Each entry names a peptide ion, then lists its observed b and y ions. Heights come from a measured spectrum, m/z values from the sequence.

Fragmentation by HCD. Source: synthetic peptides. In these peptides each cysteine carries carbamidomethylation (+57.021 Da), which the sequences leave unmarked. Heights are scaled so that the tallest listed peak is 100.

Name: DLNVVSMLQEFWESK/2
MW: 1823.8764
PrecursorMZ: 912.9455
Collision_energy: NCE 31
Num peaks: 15
147.113 8 y1
229.118 36 b2
234.145 20 y2
343.161 100 b3
363.187 12 y3
442.230 43 b4
541.298 9 b5
549.267 33 y4
696.335 22 y5
825.378 19 y6
953.436 12 y7
1066.520 17 y8
1197.561 11 y9
1284.593 38 y10
1383.661 30 y11

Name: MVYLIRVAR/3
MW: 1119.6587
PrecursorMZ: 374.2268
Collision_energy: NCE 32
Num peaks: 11
175.119 30 y1
231.116 5 b2
246.156 2 y2
251.166 1 y4^2
307.708 5 y5^2
345.224 9 y3
364.250 15 y6^2
445.782 100 y7^2
495.316 63 y8^2
501.326 1 y4
614.410 2 y5

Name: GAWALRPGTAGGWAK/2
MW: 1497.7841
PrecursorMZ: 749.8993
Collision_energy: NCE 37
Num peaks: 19
129.066 5 b2
147.113 95 y1
218.150 94 y2
315.145 40 b3
386.182 34 b4
404.229 10 y3
461.251 7 y4
499.266 8 b5
655.367 47 b6
685.870 9 y13^2
844.431 43 y9
910.489 9 b9
1000.532 7 y10
1038.548 18 b11
1095.569 100 b12
1113.616 16 y11
1184.653 20 y12
1281.649 25 b13
1352.686 10 b14

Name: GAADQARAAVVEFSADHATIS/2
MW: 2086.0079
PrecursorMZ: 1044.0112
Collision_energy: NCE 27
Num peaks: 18
110.071 8 immonium H
528.278 12 y5
643.305 5 y6
714.342 5 y7
812.401 4 b9
848.906 45 b17^2
884.424 74 b18^2
886.950 14 y17^2
911.469 7 b10
934.948 100 b19^2
948.442 5 y9
991.490 75 b20^2
1010.538 11 b11
1015.500 12 y20^2
1139.580 12 b12
1176.553 5 y11
1286.649 6 b13
1559.745 15 b16